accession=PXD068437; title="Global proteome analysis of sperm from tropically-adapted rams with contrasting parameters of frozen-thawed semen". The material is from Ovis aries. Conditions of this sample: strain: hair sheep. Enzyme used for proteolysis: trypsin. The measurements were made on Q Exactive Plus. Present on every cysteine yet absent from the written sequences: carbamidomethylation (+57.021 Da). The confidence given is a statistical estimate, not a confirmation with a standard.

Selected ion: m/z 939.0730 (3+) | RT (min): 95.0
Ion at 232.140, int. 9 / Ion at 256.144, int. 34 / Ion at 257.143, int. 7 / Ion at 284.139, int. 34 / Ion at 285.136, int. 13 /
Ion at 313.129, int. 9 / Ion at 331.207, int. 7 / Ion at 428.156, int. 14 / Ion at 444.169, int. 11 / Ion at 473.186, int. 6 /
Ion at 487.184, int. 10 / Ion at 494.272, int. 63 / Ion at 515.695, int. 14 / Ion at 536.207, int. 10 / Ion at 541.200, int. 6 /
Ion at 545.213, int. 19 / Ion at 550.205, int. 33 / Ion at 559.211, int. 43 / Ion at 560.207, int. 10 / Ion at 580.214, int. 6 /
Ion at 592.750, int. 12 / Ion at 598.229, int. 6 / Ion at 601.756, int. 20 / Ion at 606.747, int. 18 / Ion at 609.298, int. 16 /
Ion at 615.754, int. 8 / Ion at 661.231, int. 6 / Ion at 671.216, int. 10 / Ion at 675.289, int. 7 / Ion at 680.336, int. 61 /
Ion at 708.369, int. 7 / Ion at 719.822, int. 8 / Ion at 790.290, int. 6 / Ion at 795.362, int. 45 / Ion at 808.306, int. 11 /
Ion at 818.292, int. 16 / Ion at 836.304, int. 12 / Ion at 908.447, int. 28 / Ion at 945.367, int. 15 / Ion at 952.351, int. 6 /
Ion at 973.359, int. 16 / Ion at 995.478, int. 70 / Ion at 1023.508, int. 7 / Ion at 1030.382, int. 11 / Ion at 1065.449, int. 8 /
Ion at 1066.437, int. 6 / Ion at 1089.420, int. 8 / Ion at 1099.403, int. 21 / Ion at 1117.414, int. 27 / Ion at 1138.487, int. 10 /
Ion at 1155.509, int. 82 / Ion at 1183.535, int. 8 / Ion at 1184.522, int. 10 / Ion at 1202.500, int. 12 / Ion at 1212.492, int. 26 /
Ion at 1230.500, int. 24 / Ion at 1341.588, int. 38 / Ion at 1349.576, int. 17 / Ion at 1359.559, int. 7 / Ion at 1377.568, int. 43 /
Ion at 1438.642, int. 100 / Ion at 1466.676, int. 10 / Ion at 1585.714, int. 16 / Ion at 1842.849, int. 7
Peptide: [Formyl]-HFDCTFHGSIFPWCSLDADYVGR
Conf.: 0.65
Alternatives: HFDCT[Formyl]FHGSIFPWCSLDADYVGR [0.15]
Observed mass: 2814.197 Da
Ion assignments for the first candidate: 232.14 = y2 | 331.21 = y3 | 494.27 = y4 | 609.30 = y5 | 680.34 = y6 | 795.36 = y7 | 908.45 = y8 | 995.48 = y9 | 1155.51 = y10 | 1341.59 = y11 | 1438.64 = y12 | 719.82 = y12++ | 1585.71 = y13 | 1842.85 = y16 | 313.13 = b2 | 428.16 = b3 | 836.30 = b6 | 973.36 = b7 | 487.18 = b7++ | 1030.38 = b8 | 515.70 = b8++ | 1117.41 = b9 | 559.21 = b9++ | 1230.50 = b10 | 615.75 = b10++ | 1377.57 = b11 | 1138.49 = y10-NH3 | 818.29 = b6-H2O | 1099.40 = b9-H2O | 550.21 = b9-H2O++ | 1212.49 = b10-H2O | 606.75 = b10-H2O++ | 1359.56 = b11-H2O | 285.14 = a2 | 808.31 = a6 | 945.37 = a7 | 1089.42 = a9 | 1202.50 = a10 | 1349.58 = a11 | 256.14 = int(PW-CO) | 284.14 = int(PW) | 444.17 = int(PWC)